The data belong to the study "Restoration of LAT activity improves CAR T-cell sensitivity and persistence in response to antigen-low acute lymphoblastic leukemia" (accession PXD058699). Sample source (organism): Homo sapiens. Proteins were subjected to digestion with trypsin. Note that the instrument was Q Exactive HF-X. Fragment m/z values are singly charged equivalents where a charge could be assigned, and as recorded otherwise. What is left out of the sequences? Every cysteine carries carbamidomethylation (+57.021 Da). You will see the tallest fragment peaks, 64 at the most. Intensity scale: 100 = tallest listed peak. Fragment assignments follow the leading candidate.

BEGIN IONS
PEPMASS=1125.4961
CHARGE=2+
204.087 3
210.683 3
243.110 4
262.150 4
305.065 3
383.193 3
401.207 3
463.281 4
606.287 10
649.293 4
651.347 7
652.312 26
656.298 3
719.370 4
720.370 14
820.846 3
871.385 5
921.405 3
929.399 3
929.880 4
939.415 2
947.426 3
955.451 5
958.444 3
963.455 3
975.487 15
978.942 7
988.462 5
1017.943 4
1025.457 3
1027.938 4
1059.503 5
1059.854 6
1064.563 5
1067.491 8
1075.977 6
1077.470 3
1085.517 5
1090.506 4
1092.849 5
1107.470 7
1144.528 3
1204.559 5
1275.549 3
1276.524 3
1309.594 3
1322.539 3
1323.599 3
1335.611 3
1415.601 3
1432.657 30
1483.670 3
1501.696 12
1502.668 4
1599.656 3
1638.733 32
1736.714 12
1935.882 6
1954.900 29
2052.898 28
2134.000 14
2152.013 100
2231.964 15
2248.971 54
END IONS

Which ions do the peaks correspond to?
[(1638.733, "y14-H3PO4"), (1432.657, "y12"), (975.487, "y8"), (720.370, "b7-H3PO4"), (1736.714, "y14"), (606.287, "y5"), (651.347, "b6"), (955.451, "y17-H3PO4 2+"), (1204.559, "y10"), (1090.506, "y9"), (719.370, "y6"), (262.150, "y2"), (1599.656, "y13"), (383.193, "b4-H2O"), (1335.611, "y11"), (921.405, "b16-H2O 2+"), (401.207, "b4")]

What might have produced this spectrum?
LESAIHS(+79.97)PMNDQQISQESR
Estimated probability: 0.99

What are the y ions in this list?
y2, y5, y6, y8, y9, y10, y11, y12, y13 and y14.

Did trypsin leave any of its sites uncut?
None were missed.

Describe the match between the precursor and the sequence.
m/z (calc) = 1125.4965; error = -0.3 ppm.

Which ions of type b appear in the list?
b4 and b6.